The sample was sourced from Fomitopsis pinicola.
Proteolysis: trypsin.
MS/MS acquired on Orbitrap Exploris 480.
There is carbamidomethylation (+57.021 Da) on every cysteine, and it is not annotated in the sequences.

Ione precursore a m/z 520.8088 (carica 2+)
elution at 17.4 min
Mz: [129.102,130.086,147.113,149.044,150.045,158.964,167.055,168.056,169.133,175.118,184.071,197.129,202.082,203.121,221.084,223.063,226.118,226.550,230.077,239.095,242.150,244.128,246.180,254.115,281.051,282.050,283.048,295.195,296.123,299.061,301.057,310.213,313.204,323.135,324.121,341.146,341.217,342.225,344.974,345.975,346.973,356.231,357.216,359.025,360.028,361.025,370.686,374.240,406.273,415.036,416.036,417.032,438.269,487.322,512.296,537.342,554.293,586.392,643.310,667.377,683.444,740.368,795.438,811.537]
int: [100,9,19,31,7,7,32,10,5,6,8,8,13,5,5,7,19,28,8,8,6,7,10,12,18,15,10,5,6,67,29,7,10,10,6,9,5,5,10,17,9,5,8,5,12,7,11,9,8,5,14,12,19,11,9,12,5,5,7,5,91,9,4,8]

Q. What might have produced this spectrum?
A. NDKPVIQVK
Match confidence: 0.99

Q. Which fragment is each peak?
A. 147.113 -> y1, 246.180 -> y2, 374.240 -> y3, 487.322 -> y4, 586.392 -> y5, 683.444 -> y6, 342.225 -> y6++, 811.537 -> y7, 406.273 -> y7++, 230.077 -> b2, 554.293 -> b5, 667.377 -> b6, 795.438 -> b7, 129.102 -> y1-H2O, 130.086 -> y1-NH3, 356.231 -> y3-H2O, 357.216 -> y3-NH3, 341.146 -> b3-NH3, 202.082 -> a2, 512.296 -> precursor-NH3++, 310.213 -> int PVI, 341.217 -> int VIQ, 438.269 -> int PVIQ, 537.342 -> int PVIQV

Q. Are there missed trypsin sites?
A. No.

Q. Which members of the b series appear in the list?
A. b2, b5, b6 and b7.